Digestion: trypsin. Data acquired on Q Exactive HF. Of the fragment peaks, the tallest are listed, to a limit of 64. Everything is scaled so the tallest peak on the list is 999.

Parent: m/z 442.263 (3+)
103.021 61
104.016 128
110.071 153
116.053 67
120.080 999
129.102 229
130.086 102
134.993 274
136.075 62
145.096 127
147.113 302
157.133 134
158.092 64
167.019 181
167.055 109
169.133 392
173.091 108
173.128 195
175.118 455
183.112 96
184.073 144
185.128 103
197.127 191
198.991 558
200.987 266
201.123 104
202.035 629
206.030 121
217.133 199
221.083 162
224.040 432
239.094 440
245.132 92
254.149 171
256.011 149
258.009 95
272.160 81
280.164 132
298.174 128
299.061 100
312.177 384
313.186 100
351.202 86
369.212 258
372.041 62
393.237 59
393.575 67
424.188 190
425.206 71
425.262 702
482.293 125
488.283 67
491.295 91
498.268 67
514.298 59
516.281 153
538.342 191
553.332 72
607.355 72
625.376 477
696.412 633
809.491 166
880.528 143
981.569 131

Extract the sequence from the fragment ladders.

The precursor is at m/z 442.263, its charge is 3+, and its neutral mass is 1323.767 Da.

With water plus a proton (19.018) as the starting point, the y ladder from the C-terminus reads:
y1 175.118: +156.100 = R
y2 312.177: +137.059 = H
y3 425.262: +113.085 = L/I
y4 538.342: +113.080 = L/I
y5 625.376: +87.034 = S
y6 696.412: +71.036 = A
y7 809.491: +113.079 = L/I
y8 880.528: +71.037 = A
y9 981.569: +101.041 = T
The whole peptide (MH+) lies 343.21 above the last y ion, matching a stretch that the mass alone does not identify

b series read N-terminus first; origin at a proton (1.007):
b2 245.132: +244.125 = a gap that fits F + P, or L/I + M (order open)
b? 516.281: +271.149 = a stretch that the mass alone does not identify

Given the precursor mass, the b ion at 245.132 and the y ion at 981.569 break bonds that are 99.08 apart: V

From these steps alone: [gap 244.125]VTALASLLHR. Mass does not tell L from I, so L stands for either.

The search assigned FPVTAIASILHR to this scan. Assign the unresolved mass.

FP weighs 244.121, for the gap of 244.125.
The peptide's calculated mass is 1323.766 Da.

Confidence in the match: confident, 99%
Fragment matches: 175.118 is y1+; 312.177 is y2+; 425.262 is y3+; 538.342 is y4+; 625.376 is y5+; 696.412 is y6+; 809.491 is y7+; 880.528 is y8+; 981.569 is y9+; 491.295 is y9++; 393.237 is y11+++; 245.132 is b2+; 516.281 is b5+; 158.092 is y1-NH3+; 482.293 is y9-H2O++; 498.268 is b5-H2O+; 217.133 is a2+; 488.283 is a5+; 145.096 is int TA-CO; 157.133 is int AI-CO; 169.133 is int PV-CO; 173.091 is int TA; 173.128 is int VT-CO; 183.112 is int VT-H2O; 185.128 is int AI; 197.127 is int PV; 201.123 is int VT; 254.149 is int VTA-H2O; 272.160 is int VTA; 280.164 is int PVT-H2O; 298.174 is int PVT; 369.212 is int PVTA; 553.332 is int PVTAIA; 110.071 is imm(H); 120.080 is imm(F); 393.575 is y11+++ isotope